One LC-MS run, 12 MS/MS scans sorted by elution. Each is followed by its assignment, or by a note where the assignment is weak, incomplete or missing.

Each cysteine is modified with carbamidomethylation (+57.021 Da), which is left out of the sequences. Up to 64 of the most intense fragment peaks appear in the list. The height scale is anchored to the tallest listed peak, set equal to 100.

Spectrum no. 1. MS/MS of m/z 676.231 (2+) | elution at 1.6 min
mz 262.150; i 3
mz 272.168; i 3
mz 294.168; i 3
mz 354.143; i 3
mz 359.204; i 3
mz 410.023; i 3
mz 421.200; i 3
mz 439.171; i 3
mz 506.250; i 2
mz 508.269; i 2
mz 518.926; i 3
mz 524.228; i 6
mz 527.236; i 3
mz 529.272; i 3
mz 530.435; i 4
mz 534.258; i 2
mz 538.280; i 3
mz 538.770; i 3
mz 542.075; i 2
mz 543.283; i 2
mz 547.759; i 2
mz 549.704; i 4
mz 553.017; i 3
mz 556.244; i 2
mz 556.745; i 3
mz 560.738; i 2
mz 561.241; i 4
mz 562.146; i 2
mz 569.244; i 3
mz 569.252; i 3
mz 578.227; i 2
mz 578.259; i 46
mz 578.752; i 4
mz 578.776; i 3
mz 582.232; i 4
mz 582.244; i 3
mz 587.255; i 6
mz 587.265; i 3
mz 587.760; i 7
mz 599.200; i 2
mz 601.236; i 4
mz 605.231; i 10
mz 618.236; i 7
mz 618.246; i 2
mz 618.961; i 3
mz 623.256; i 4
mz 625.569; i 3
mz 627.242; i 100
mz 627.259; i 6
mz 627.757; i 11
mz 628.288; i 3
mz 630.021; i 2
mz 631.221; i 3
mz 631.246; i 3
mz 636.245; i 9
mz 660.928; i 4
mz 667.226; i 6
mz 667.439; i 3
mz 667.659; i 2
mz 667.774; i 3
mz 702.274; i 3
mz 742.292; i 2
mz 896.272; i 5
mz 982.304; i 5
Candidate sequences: {"RGDS(+79.97)QECS(+79.97)PR": "highly likely"}
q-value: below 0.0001
Protein: Chromatin assembly factor 1 subunit A (CHAF1A, Q13111)
Observed mass: 1350.447 Da
Order not fixed by the main ion series: R1-E6, P9-R10
Interpreted peaks: y2 at 272.168, y3 at 439.171, y4 at 599.200, parent-98^2 at 627.242, parent-18^2 at 667.226, b7-17 at 896.272, b8-98 at 982.304

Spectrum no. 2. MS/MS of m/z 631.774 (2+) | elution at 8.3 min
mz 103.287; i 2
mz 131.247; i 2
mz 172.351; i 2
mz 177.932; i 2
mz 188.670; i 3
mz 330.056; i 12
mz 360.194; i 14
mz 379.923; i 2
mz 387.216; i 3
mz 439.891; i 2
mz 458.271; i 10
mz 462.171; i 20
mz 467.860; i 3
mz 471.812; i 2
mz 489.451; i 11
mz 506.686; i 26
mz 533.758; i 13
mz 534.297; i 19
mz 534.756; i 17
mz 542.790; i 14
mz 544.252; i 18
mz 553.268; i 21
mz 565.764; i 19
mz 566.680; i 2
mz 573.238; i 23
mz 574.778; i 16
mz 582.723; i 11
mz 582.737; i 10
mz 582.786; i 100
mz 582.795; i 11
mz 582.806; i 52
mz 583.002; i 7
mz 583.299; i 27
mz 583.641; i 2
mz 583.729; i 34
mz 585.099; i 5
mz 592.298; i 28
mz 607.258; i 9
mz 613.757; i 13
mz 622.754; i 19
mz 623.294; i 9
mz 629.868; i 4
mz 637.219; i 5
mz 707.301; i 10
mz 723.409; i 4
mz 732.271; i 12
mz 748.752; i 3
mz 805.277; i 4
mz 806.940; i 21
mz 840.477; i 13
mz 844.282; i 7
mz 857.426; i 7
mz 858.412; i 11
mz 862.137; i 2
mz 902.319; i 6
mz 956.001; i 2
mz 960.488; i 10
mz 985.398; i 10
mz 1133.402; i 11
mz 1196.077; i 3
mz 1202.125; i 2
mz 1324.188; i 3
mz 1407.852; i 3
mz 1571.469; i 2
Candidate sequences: {"S(+79.97)RSRAS(+79.97)PVSR": "about even", "SRS(+79.97)RAS(+79.97)PVSR": "less likely"}
These differ only in where the modification sits.
Observed mass: 1261.533 Da
Interpreted peaks for the first candidate: y4 at 458.271, parent-98^2 at 582.786, y5-18 at 607.258, b6-98 at 707.301, b6 at 805.277, b7 at 902.319

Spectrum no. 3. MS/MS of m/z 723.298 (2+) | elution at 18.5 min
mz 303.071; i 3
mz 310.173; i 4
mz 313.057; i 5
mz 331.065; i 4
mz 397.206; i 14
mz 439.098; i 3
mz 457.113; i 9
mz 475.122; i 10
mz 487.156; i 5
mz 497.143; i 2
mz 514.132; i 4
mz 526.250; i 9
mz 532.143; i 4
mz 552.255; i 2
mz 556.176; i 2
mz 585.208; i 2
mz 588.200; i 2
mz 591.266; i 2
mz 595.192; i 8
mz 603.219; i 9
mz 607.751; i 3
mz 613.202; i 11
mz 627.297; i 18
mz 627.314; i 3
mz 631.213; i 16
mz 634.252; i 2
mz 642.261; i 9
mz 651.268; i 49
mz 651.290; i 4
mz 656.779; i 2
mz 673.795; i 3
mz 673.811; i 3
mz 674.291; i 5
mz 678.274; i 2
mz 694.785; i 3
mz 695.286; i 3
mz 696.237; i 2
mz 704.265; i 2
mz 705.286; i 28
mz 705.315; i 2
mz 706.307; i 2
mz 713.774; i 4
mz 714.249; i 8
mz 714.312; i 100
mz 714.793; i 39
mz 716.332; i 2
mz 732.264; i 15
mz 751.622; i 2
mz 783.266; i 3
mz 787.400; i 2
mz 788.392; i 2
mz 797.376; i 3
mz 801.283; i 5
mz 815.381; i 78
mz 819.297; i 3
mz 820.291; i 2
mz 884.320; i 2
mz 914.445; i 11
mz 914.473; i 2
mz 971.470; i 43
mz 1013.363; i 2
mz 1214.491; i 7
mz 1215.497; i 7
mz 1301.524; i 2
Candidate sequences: {"GSSY(+79.97)GVTSTESYK": "almost certain"}
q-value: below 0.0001
Protein: RNA-binding protein 10 (RBM10, P98175)
Observed mass: 1444.581 Da
Order not fixed by the main ion series: Y12-K13
Interpreted peaks: y2 at 310.173, y3 at 397.206, b4-18 at 457.113, b4 at 475.122, internal SY(+79.97)GV at 487.156, b5-18 at 514.132, y4 at 526.250, b5 at 532.143, a6 at 603.219, y10^2 at 607.751, b6-18 at 613.202, y5 at 627.297, b6 at 631.213, y11-18^2 at 642.261, y11^2 at 651.268, y12^2 at 694.785, y12^2 M+1 at 695.286, a7 at 704.265, b7-18 at 714.249, parent-17^2 at 714.793, b7 at 732.264, y7-18 at 797.376, b8-18 at 801.283, y7 at 815.381, b8 at 819.297, y8 at 914.445, y9 at 971.470, y10 at 1214.491, y10 M+1 at 1215.497, y11 at 1301.524

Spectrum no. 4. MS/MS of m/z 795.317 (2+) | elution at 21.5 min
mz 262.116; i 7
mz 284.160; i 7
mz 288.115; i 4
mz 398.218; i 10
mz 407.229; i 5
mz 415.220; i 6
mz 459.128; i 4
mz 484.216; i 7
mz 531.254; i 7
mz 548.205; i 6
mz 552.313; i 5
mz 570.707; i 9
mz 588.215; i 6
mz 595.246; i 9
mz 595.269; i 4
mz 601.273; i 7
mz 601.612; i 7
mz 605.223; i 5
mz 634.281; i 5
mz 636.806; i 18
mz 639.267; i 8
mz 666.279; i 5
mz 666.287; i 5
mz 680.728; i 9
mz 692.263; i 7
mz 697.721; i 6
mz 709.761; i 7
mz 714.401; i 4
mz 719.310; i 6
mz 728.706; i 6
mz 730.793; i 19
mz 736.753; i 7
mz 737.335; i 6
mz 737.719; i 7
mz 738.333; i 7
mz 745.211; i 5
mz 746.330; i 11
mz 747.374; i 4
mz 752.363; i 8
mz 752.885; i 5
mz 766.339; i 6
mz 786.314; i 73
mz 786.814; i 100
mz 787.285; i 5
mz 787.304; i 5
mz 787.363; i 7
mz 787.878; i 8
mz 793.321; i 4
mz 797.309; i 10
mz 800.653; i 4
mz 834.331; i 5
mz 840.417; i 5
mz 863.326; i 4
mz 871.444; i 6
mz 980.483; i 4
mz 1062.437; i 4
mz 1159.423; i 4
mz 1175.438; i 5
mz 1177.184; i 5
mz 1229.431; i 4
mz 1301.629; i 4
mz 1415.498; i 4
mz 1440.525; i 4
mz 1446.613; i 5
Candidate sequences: {"EERPEEY(+79.97)ESWR": "highly likely", "EERPEEYES(+79.97)WR": "less likely"}
These differ only in where the modification sits.
Protein: Elongin-A (ELOA, Q14241)
Observed mass: 1588.619 Da
Order not fixed by the main ion series: P4-S9
Interpreted peaks for the first candidate: y8^2 at 588.215, y9^2 at 666.279, y10^2 at 730.793, parent-98^2 at 746.330, parent-18^2 at 786.314, parent-17^2 at 786.814, y8 at 1175.438, b9 at 1229.431, b10 at 1415.498

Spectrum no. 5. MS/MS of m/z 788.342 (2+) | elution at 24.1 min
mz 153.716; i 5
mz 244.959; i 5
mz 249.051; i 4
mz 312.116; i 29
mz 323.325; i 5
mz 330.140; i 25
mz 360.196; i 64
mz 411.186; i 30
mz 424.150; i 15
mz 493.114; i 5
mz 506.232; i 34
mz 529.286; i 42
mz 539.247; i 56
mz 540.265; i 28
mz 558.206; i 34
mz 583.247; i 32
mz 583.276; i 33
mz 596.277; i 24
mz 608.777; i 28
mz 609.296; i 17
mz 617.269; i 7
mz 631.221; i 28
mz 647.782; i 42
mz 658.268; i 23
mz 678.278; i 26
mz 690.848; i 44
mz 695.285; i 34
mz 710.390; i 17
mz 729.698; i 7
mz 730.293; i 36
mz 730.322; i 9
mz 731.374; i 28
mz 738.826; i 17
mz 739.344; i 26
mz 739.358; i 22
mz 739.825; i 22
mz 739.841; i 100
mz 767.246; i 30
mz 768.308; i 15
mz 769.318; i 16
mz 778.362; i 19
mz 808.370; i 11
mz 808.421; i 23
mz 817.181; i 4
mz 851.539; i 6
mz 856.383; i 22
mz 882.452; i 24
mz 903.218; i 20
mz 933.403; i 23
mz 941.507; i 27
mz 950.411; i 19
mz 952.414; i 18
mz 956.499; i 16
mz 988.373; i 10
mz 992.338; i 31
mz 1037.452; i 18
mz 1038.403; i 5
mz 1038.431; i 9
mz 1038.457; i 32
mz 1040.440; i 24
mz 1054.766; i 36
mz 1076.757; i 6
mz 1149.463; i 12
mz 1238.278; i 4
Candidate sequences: {"(-17.03)-QVAEQGGDLS(+79.97)PAANR": "almost certain"}
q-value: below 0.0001
Protein: Serine/threonine-protein kinase 10 (STK10, O94804)
Observed mass: 1574.669 Da
Order not fixed by the main ion series: Q1-A3, G7-D8, S10-A12, A13-R15
Interpreted peaks: y3 at 360.196, b4 at 411.186, b5 at 539.247, y11^2 at 583.247, b6 at 596.277, y12^2 at 647.782, y6 at 695.285, y7-98 at 710.390, parent-98^2 at 739.358, b8 at 768.308, y7 at 808.370, y9-98 at 882.452, b10-98 at 950.411, y10 at 1037.452

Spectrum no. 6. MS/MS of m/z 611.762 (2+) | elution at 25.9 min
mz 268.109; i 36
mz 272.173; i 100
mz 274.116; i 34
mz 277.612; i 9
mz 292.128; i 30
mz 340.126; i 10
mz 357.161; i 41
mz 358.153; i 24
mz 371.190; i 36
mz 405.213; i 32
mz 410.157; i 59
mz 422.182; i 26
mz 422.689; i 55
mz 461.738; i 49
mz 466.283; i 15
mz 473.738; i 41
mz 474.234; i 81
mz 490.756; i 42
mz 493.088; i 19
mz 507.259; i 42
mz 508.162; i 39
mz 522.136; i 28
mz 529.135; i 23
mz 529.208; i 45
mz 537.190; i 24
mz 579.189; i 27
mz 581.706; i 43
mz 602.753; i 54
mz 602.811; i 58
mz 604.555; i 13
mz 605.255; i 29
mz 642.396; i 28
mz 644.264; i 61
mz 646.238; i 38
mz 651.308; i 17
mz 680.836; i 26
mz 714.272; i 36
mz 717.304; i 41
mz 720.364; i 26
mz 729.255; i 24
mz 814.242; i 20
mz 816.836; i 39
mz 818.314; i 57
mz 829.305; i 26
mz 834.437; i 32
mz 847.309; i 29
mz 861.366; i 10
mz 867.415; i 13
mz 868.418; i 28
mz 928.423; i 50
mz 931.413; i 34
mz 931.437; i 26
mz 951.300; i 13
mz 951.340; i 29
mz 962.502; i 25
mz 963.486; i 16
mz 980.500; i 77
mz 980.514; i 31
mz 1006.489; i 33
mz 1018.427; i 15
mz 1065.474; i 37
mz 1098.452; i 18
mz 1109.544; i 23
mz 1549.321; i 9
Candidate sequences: {"FGSLTY(+79.97)SDPR": "almost certain"}
Protein: GATOR2 complex protein WDR59 (WDR59, Q6PJI9)
Observed mass: 1221.509 Da
Order not fixed by the main ion series: F1-G2, T5-Y6, S7-D8, P9-R10
Interpreted peaks: y2 at 272.173, b3-18 at 274.116, b3 at 292.128, b4 at 405.213, y4 at 474.234, parent-18^2 at 602.753, y6 at 818.314, b8 at 951.340, y8 at 1018.427

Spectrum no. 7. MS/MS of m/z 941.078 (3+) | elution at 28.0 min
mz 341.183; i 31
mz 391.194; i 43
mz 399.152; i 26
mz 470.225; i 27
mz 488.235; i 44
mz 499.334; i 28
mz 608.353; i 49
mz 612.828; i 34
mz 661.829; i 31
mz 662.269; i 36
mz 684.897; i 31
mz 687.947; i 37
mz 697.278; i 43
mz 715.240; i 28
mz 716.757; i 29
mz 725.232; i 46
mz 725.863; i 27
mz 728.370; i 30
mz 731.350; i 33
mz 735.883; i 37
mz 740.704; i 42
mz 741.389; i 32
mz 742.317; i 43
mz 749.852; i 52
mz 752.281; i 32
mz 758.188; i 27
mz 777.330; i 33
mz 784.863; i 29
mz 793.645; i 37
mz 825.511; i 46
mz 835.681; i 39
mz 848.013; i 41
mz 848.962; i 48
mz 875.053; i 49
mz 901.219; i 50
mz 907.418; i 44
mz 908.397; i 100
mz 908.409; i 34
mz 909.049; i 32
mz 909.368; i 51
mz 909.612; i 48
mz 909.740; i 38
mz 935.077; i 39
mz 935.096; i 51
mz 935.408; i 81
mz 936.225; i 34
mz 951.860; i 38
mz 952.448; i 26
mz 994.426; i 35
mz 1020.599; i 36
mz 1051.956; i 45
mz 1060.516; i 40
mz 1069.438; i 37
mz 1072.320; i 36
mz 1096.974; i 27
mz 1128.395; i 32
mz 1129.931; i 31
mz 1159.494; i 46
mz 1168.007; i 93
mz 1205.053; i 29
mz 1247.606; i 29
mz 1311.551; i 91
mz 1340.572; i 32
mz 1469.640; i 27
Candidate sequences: {"VTGTEGSSSTLVDYTSTSS(+79.97)TGGS(+79.97)PVRK": "less likely", "VTGTEGSSSTLVDY(+79.97)TSTSSTGGS(+79.97)PVRK": "less likely", "VTGTEGSSSTLVDYTSTS(+79.97)STGGS(+79.97)PVRK": "less likely", "VTGTEGSSSTLVDYTSTSST(+79.97)GGS(+79.97)PVRK": "less likely"}
These differ only in where the modification sits.
Observed mass: 2820.212 Da
Interpreted peaks for the first candidate: b4-18 at 341.183, b5-18 at 470.225, b5 at 488.235, y4 at 499.334, y12^2 at 662.269, parent-98^3 at 908.409, parent-18^3 at 935.077, parent-17^3 at 935.408, y19^2 at 1051.956

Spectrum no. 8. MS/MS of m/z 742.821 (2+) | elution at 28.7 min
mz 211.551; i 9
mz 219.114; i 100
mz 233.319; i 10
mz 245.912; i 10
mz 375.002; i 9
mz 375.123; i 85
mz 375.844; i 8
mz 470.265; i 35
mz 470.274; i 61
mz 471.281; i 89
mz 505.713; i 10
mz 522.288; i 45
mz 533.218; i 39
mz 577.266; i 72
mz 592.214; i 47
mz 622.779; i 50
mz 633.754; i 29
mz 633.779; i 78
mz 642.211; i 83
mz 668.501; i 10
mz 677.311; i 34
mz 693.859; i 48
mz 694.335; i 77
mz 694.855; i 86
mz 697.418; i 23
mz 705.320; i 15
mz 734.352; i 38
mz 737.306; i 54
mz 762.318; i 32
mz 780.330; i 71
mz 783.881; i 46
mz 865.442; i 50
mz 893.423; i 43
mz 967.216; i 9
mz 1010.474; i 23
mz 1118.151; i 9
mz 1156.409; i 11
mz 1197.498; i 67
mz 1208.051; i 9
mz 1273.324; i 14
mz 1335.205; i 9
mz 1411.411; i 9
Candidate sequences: {"AFEEDIET(+79.97)PPTR": "highly likely"}
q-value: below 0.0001
Protein: Chromodomain-helicase-DNA-binding protein 7 (CHD7, Q9P2D1)
Observed mass: 1483.627 Da
Order not fixed by the main ion series: A1-F2, E3-D5, E7-T8, P9-R12
Interpreted peaks: b2 at 219.114, y4 at 470.274, b5 at 592.214, y10^2 at 633.754, b6 at 705.320, y6-18 at 762.318, y6 at 780.330, y7 at 893.423

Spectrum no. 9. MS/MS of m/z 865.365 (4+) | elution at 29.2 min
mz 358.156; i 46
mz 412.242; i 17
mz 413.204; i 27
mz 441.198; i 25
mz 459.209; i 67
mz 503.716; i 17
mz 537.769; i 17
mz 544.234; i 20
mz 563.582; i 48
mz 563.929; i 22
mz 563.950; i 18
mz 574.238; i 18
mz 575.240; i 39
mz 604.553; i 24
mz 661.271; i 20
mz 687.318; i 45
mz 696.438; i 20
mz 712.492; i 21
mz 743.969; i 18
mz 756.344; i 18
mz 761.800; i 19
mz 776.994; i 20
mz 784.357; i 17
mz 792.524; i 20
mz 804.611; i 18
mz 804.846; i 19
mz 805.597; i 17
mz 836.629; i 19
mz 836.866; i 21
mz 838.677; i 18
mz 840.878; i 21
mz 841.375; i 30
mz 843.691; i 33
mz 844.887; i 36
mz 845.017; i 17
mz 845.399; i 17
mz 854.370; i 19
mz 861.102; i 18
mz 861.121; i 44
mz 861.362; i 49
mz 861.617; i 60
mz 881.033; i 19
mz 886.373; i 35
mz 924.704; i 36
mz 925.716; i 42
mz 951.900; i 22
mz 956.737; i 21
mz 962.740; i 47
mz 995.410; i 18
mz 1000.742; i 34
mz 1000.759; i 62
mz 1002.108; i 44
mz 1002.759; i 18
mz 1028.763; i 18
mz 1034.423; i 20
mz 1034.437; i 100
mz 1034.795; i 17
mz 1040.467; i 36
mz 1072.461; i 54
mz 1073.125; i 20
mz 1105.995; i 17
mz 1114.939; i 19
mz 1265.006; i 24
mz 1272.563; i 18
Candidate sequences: {"DELTDLDQSNVTEET(+79.97)PEGEEHHPVADTENK": "about even", "DELTDLDQS(+79.97)NVTEETPEGEEHHPVADTENK": "less likely", "DELTDLDQSNVT(+79.97)EETPEGEEHHPVADTENK": "less likely"}
These differ only in where the modification sits.
Protein: Isoform 3 of SERPINE1 mRNA-binding protein 1 (SERBP1, Q8NC51-3)
Observed mass: 3457.431 Da
Interpreted peaks for the first candidate: b3 at 358.156, b4-18 at 441.198, b4 at 459.209, y15^3 at 563.582, b5 at 574.238, b6 at 687.318, parent-98^4 at 840.878, y22^3 at 843.691, y15^2 at 844.887, parent-17^4 at 861.102, y23^3 at 886.373, y24^3 at 924.704, y26^3 at 1000.759, y27^3 at 1034.437, y19^2 at 1114.939, y22^2 at 1265.006

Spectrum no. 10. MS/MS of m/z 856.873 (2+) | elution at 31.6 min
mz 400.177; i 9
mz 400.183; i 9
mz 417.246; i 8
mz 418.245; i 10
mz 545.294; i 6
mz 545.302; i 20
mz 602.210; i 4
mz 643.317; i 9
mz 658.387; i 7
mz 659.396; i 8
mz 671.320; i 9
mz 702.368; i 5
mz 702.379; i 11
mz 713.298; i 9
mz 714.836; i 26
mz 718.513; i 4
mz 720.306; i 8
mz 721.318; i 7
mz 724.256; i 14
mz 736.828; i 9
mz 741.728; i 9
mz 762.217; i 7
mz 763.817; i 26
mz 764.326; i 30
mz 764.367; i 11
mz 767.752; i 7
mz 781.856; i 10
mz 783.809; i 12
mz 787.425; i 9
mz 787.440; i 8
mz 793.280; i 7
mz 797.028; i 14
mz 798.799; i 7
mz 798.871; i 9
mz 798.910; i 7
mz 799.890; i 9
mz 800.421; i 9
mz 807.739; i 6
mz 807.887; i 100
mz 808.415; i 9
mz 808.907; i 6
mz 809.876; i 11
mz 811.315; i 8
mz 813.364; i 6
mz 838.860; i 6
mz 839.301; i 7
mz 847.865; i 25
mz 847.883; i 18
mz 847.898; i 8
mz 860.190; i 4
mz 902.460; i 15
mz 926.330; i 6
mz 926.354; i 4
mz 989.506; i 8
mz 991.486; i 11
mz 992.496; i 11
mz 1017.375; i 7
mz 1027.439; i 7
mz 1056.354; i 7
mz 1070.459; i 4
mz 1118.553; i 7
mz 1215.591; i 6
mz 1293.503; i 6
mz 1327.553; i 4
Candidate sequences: {"SVSGS(+79.97)PESDELQELR": "almost certain"}
Protein: Treslin (TICRR, Q7Z2Z1)
Observed mass: 1711.731 Da
Order not fixed by the main ion series: G4-S5, E13-R15
Interpreted peaks: b5-98 at 400.183, y3 at 417.246, y4 at 545.302, y5 at 658.387, y12-98^2 at 671.320, b8-98 at 713.298, y13-98^2 at 714.836, y12^2 at 720.306, b7 at 724.256, y13^2 at 763.817, y14-98^2 at 764.367, y6 at 787.425, b8-18 at 793.280, parent-98^2 at 807.887, y14^2 at 813.364, parent-18^2 at 847.865, y7 at 902.460, b9 at 926.330, y8 at 989.506, b11-98 at 1070.459, y9 at 1118.553, y10 at 1215.591, b13-98 at 1327.553

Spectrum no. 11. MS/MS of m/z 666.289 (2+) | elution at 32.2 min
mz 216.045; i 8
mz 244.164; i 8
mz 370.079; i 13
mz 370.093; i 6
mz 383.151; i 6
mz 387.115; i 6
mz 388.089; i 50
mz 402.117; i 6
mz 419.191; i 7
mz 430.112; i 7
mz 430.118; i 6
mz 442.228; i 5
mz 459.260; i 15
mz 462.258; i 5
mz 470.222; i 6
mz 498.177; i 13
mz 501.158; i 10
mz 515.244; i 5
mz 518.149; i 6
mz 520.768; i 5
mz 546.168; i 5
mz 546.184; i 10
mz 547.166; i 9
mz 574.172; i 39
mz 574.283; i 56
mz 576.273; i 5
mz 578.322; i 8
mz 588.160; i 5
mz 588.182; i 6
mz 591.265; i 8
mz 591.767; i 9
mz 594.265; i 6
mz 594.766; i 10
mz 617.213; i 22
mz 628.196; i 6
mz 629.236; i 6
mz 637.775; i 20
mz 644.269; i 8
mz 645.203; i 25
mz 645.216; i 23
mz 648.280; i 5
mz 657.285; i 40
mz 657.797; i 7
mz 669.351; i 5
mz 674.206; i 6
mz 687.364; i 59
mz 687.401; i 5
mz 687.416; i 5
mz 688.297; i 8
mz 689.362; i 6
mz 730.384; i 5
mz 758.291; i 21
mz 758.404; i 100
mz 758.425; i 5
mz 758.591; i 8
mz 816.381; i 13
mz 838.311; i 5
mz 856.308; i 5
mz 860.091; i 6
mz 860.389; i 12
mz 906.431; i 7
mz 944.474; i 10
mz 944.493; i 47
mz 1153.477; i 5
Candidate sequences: {"GSY(+79.97)WAIDTNPK": "almost certain"}
Protein: Forkhead box protein J3 (FOXJ3, Q9UPW0)
Observed mass: 1330.563 Da
Order not fixed by the main ion series: T8-N9, P10-K11
Interpreted peaks: y2 at 244.164, b3-18 at 370.079, b3 at 388.089, internal Y(+79.97)W at 430.118, y4-17 at 442.228, y4 at 459.260, b4 at 574.172, y5 at 574.283, internal SY(+79.97)WA at 588.182, y9^2 at 594.265, a5 at 617.213, y10^2 at 637.775, b5 at 645.203, parent-18^2 at 657.285, y6-18 at 669.351, y6 at 687.364, b6 at 758.291, y7 at 758.404, y8 at 944.493

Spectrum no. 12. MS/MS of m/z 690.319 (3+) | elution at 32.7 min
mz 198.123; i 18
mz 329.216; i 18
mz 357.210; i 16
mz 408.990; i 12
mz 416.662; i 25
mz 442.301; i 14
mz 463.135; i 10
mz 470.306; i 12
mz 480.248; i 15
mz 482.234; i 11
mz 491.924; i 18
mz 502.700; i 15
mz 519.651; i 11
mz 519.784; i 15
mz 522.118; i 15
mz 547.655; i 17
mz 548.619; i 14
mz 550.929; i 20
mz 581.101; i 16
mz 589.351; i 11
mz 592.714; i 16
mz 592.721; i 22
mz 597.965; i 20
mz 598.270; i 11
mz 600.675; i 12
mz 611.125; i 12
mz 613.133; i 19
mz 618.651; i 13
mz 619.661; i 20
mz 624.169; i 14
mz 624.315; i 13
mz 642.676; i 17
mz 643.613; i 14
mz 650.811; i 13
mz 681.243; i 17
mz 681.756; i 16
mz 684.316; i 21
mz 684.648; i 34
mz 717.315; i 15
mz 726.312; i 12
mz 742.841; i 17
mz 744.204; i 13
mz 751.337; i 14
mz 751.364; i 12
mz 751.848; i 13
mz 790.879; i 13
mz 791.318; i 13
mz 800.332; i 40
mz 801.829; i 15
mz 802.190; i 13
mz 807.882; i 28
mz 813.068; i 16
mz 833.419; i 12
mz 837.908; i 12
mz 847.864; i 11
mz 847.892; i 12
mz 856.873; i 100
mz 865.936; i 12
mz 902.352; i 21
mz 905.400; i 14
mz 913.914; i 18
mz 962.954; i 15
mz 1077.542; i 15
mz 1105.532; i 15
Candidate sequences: {"GSVILDSGHLSTASS(+79.97)SDDLK": "less likely", "GSVILDSGHLSTAS(+79.97)SSDDLK": "less likely", "GSVILDSGHLSTASSS(+79.97)DDLK": "less likely", "GSVILDSGHLS(+79.97)TASSSDDLK": "less likely"}
These differ only in where the modification sits.
Protein: Unconventional myosin-XVIIIa (MYO18A, Q92614)
Observed mass: 2067.935 Da
Interpreted peaks for the first candidate: b4 at 357.210, a5 at 442.301, b5 at 470.306, parent-18^3 at 684.316, parent-17^3 at 684.648, y15-98^2 at 751.337, y15-18^2 at 791.318, y15^2 at 800.332, y16-98^2 at 807.882, b17^2 at 847.864, y16^2 at 856.873, y8 at 902.352, y18^2 at 962.954, y11-98 at 1105.532

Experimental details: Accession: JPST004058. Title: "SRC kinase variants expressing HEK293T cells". Sampled organism(s): Homo sapiens. Sample conditions: strain: HEK293T; material: cell lysate; extract: TiO2 phosphopeptide enrichment. Protease: trypsin.